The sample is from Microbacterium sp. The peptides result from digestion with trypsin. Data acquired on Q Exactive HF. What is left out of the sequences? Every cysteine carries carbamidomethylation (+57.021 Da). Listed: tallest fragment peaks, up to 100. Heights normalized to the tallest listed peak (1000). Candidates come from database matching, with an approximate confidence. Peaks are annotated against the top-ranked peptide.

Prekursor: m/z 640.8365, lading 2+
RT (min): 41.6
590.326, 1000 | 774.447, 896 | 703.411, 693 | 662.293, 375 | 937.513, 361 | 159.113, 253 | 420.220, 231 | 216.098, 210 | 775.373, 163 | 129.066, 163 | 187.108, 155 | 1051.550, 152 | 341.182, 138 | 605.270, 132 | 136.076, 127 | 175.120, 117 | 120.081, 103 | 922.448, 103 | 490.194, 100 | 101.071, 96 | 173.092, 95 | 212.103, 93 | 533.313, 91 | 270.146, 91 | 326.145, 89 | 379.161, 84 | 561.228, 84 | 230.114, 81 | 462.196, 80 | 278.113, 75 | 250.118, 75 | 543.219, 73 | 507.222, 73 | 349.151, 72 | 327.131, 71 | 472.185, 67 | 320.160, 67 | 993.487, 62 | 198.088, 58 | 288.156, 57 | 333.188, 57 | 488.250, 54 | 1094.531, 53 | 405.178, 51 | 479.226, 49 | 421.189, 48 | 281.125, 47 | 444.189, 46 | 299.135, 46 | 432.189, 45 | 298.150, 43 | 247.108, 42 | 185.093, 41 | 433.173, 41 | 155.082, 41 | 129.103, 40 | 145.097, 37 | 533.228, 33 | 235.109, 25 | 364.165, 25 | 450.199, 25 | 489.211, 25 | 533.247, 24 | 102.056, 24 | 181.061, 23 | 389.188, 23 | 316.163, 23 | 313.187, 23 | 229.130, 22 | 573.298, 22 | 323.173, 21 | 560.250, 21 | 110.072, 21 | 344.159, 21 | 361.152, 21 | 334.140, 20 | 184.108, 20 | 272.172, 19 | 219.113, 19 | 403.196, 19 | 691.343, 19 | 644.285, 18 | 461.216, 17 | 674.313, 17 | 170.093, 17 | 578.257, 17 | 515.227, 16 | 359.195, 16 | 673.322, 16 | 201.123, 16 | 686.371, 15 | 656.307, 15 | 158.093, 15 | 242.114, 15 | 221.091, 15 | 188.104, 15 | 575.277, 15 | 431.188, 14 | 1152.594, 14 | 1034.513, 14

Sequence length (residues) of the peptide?
The peptide is 13 residues long.

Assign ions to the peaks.
m/z 175.120: y1 +R
m/z 333.188: y3 +SA
m/z 420.220: y4 +S
m/z 590.326: y6 +GL
m/z 703.411: y7 +I
m/z 774.447: y8 +A
m/z 937.513: y9 +Y
m/z 1051.550: y10 +N
m/z 1152.594: y11 +T
m/z 129.066: b2 +GA
m/z 230.114: b3 +T
m/z 344.159: b4 +N
m/z 507.222: b5 +Y
m/z 578.257: b6 +A
m/z 691.343: b7 +I
m/z 158.093: y1-NH3
m/z 229.130: y2-NH3
m/z 316.163: y3-NH3
m/z 403.196: y4-NH3
m/z 573.298: y6-NH3
m/z 212.103: b3-H2O
m/z 326.145: b4-H2O
m/z 327.131: b4-NH3
m/z 489.211: b5-H2O
m/z 490.194: b5-NH3
m/z 560.250: b6-H2O
m/z 561.228: b6-NH3
m/z 674.313: b7-NH3
m/z 101.071: a2
m/z 479.226: a5
m/z 145.097: internal AT-CO
m/z 155.082: internal AT-H2O
m/z 173.092: internal AT
m/z 188.104: internal TN-CO
m/z 198.088: internal TN-H2O
m/z 201.123: internal LS
m/z 216.098: internal TN
m/z 235.109: internal YA
m/z 250.118: internal NY-CO
m/z 270.146: internal LSS-H2O
m/z 278.113: internal NY
m/z 288.156: internal LSS
m/z 349.151: internal NYA
m/z 359.195: internal LSSA
m/z 361.152: internal TNY-H2O
m/z 379.161: internal TNY
m/z 450.199: internal ATNY
m/z 136.076: imm(Y)

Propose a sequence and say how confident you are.
#1 GATNYAIGLSSAR, 99%